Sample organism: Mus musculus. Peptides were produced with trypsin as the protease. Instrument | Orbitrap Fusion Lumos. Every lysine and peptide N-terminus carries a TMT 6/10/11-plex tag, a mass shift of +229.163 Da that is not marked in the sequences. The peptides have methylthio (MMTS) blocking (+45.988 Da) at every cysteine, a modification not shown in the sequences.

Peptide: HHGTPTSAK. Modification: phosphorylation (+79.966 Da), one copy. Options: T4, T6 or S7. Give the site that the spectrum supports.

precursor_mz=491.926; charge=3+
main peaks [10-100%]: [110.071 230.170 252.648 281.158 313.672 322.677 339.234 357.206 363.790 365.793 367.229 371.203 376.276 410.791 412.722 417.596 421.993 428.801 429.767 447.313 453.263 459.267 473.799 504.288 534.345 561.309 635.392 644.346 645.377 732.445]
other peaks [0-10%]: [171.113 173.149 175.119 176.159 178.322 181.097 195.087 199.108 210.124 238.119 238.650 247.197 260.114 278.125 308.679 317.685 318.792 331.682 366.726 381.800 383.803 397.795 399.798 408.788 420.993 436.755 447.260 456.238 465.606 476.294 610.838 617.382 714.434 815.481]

The fragment evidence, y5++ at 366.726, y4+ at 635.392 and y5+ at 732.445, agrees with T4 but not with T6. y3+ at 534.345, y4+ at 635.392 and y5+ at 732.445 will fit T4 but will not fit S7. The modification is located at T4, i.e. HHGT(ph)PTSAK.

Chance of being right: 0.99
Fragment annotation: imm. H at 110.071 | int PT-CO at 171.113 | int PT-H2O at 181.097 | int HG at 195.087 | int PT at 199.108 | tag ion at 230.170 | b2++ at 252.648 | b3++ at 281.158 | b4-H3PO4++ at 322.677 | a1+ at 339.234 | y5++ at 366.726 | b1+ at 367.229 | b5-H3PO4++ at 371.203 | y1+ at 376.276 | y7-H3PO4++ at 436.755 | y2+ at 447.313 | p-H3PO4+++ at 459.267 | a2+ at 476.294 | b2+ at 504.288 | y3+ at 534.345 | b3+ at 561.309 | y4-H2O+ at 617.382 | y4+ at 635.392 | b4-H3PO4+ at 644.346 | y5-H2O+ at 714.434 | y5+ at 732.445 | y6-H3PO4+ at 815.481